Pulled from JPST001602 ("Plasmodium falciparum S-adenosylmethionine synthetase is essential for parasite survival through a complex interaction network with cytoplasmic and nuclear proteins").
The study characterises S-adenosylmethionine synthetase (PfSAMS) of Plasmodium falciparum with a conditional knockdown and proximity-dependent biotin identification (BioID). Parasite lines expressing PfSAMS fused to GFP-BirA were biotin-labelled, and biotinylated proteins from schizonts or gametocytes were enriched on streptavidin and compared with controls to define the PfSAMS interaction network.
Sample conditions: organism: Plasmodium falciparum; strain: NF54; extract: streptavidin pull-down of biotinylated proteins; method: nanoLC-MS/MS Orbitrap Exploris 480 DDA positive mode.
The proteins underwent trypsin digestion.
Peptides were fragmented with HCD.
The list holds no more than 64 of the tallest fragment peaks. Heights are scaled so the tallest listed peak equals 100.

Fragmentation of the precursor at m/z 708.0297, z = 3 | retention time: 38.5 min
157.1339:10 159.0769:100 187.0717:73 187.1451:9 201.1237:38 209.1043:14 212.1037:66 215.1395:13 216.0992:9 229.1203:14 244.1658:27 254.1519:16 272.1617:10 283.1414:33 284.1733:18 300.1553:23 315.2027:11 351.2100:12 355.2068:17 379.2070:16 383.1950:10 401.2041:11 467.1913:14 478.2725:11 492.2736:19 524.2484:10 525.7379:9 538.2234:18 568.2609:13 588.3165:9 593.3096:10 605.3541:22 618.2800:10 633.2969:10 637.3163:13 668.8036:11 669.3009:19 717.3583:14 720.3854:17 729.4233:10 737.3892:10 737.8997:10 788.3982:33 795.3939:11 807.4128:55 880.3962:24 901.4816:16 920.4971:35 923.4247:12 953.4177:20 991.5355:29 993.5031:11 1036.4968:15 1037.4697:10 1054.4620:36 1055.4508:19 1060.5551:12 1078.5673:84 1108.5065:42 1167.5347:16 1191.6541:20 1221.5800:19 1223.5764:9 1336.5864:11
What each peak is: y2 (244.1658), y3 (315.2027), y5 (588.3165), y6 (717.3583), y7 (788.3982), y8 (901.4816), b2 (229.1203), b3 (300.1553), b5 (568.2609), b8 (880.3962), b10 (1108.5065), b11 (1221.5800), y13-18^2 (720.3854), a2 (201.1237), a3 (272.1617)
Suggested sequence: DIAMHPNTIDILAEC[Carbamidomethyl]IAPK (confident, 99%)
Calculated monoisotopic mass: 2121.0598 Da; Mass error: +3.5 ppm; Matched intensity: 23%; Cleavages seen: 11 of 18; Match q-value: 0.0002; Measured neutral mass: 2121.067 Da; Order not fixed by the main ion series: D1-I2, M4-H5, P6-T8, I9-D10, C15-I16, P18-K19